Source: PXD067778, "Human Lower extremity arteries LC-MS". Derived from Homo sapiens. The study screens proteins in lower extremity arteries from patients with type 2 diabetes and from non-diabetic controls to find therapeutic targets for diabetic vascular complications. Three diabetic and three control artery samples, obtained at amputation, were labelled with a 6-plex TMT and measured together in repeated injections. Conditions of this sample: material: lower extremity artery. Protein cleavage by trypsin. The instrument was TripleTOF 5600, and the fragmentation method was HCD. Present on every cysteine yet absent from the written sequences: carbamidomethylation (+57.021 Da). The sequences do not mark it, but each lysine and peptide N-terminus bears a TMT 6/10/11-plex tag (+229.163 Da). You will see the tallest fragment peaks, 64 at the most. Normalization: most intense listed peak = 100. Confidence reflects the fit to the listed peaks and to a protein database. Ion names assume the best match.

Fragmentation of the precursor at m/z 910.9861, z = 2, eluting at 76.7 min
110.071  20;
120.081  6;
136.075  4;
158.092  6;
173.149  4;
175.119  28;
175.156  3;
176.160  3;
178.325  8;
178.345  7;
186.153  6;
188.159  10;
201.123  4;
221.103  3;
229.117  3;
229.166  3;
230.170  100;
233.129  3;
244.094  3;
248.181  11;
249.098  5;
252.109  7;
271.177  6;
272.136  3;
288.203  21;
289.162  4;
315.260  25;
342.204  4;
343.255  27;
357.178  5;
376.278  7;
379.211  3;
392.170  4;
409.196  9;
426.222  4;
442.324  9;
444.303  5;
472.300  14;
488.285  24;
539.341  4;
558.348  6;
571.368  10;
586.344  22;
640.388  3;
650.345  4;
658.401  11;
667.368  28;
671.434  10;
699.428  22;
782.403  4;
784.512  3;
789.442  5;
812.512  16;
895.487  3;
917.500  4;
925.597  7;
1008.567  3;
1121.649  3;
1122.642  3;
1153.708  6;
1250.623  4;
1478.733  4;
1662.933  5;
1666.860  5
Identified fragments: y1-17 158.092; y1 175.119; whole tag 230.170; y2-17 271.177; y2 288.203; a1 315.260; b1 343.255; b2 442.324; y4 488.285; b3 571.368; b4-18 640.388; b4 658.401; b5 789.442; b6 917.500; y13 1478.733
Possible sequences:
- IVESMQSTLDAEIR (prob. 99%)
Modified residues: only the fixed ones | Elemental formula: C74[13C]4H134N19[15N]O27S | Intensity explained: 46% | Bond coverage: 9 of 13 | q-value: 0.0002 | Observed mass: 1819.958 Da